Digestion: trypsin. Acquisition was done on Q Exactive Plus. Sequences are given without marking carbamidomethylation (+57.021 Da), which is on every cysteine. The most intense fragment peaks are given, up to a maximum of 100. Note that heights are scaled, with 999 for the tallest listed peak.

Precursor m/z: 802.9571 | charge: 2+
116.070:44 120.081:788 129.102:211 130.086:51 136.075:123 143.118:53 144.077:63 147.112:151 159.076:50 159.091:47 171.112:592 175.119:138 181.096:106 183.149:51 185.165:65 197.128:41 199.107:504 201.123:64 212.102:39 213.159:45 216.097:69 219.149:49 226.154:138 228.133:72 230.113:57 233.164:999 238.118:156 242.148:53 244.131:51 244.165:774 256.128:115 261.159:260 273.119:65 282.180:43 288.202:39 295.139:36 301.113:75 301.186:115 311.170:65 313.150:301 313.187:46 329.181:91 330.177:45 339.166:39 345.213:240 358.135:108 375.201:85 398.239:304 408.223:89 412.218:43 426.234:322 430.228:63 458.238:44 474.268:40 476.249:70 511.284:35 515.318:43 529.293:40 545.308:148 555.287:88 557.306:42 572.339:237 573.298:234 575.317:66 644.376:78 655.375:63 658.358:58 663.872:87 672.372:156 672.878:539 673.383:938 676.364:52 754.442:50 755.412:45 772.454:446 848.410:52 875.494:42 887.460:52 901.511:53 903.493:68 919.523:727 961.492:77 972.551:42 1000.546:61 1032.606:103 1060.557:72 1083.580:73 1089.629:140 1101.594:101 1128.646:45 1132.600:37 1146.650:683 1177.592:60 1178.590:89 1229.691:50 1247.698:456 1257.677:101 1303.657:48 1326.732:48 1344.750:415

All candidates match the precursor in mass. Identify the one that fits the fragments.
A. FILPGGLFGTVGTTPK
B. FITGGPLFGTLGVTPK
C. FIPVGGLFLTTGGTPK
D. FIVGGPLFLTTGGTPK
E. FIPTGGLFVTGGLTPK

FIPTGGLFVTGGLTPK, candidate E. The number of matched b and y ions is 6 for A, 11 for B, 8 for C, 8 for D and 16 for E.

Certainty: 0.99
Peak labels: 120.081 is immonium F | 129.102 is y1-H2O | 130.086 is y1-NH3 | 143.118 is internal GL-CO | 147.112 is y1 | 159.076 is internal TG | 171.112 is internal GL | 181.096 is internal PT-H2O | 199.107 is internal PT | 201.123 is internal VT | 216.097 is internal TGG | 226.154 is y2-H2O | 228.133 is internal GGL | 233.164 is a2 | 238.118 is internal PTG-H2O | 244.165 is y2 | 256.128 is internal PTG | 261.159 is b2 | 313.150 is internal PTGG | 329.181 is internal TGGL | 345.213 is y3 | 375.201 is internal GGLF | 426.234 is internal PTGGL | 515.318 is y5 | 545.308 is a6 | 555.287 is b6-H2O | 572.339 is y6 | 573.298 is b6 | 655.375 is y7-H2O | 663.872 is y14-H2O^2 | 672.878 is y14^2 | 673.383 is y7 | 754.442 is y8-H2O | 772.454 is y8 | 901.511 is y9-H2O | 919.523 is y9 | 1032.606 is y10 | 1089.629 is y11 | 1128.646 is y12-H2O | 1146.650 is y12 | 1229.691 is y13-H2O | 1247.698 is y13 | 1326.732 is y14-H2O | 1344.750 is y14